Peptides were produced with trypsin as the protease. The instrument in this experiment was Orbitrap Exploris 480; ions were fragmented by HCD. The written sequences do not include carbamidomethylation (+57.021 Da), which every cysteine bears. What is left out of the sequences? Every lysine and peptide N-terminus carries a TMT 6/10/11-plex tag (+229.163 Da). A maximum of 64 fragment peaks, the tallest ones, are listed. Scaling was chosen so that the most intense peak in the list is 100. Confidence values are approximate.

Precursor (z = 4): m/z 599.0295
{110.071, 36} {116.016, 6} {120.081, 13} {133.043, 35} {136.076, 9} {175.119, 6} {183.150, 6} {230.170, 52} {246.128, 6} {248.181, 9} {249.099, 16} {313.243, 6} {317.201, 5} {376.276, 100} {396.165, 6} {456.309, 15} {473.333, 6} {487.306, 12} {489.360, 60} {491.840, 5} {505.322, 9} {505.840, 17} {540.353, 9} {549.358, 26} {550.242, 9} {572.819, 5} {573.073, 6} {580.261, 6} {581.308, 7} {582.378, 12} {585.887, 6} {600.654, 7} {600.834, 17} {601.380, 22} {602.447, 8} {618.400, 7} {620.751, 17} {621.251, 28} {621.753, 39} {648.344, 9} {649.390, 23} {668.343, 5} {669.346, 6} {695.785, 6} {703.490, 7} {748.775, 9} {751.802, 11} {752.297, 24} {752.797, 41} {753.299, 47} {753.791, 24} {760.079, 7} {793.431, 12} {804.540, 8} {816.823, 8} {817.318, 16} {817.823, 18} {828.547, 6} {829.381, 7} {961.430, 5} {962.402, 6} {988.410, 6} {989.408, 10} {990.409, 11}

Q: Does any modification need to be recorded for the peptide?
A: No, nothing to report.

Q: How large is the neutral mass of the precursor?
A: 2392.089 Da; that is (m/z − 1.00728) times 4.

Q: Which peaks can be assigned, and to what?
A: 376.28 -> y1, 489.36 -> y2, 649.39 -> y3, 317.20 -> b1, 581.31 -> b3, 668.34 -> b4, 988.41 -> b6, 620.75 -> b8^2+, 751.80 -> b10^2+, 110.07 -> imm(H), 120.08 -> imm(F), 133.04 -> imm(C(cam)), 136.08 -> imm(Y), 230.17 -> intact tag

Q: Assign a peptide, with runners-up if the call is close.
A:
1. SYTSCCHDFDELCLK [99%]

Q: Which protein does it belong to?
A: Autotaxin (ENPP2, Q13822), residues 82 to 96.